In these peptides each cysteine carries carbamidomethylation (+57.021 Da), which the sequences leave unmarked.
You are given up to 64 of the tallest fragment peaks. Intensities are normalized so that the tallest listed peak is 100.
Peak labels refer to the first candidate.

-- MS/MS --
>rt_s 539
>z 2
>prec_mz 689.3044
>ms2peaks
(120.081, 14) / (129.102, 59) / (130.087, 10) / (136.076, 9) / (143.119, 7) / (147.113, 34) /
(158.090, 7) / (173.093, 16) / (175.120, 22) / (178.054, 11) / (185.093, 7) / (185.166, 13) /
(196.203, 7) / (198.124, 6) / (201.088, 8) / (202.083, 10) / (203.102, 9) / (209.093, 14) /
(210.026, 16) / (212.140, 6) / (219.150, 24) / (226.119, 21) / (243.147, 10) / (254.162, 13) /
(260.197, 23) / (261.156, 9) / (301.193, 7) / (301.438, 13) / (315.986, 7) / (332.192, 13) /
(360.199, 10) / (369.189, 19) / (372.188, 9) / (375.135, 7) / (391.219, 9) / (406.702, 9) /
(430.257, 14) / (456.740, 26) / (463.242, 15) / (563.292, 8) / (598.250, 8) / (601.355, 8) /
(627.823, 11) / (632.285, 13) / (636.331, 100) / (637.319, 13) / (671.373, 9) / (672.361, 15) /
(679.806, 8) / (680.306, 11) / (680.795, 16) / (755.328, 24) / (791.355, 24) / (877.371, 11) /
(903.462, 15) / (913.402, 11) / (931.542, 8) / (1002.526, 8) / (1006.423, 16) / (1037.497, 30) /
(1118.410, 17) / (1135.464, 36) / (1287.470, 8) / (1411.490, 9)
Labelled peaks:
  147.113 y1
  260.197 y2
  1006.423 y8
  1135.464 y9
  632.285 y10++
  243.147 b2
  372.188 b3
  1118.410 b9
  129.102 y1-H2O
  130.087 y1-NH3
  226.119 b2-NH3
  680.306 parent-H2O++
  680.795 parent-NH3++
Sequences that fit: {"NKEEEDEEDIK": "99%"}
Chemical formula: C55H88N14O27 | Bonds covered: 5 of 10 | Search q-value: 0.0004 | Protein's organism: Danio rerio | Precursor neutral mass: 1376.594 Da

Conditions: The origin of the sample is Danio rerio. Experimental condition: material: gastrointestinal tract. For digestion, trypsin was used. MS2 spectra: HCD, acquired on Q Exactive HF.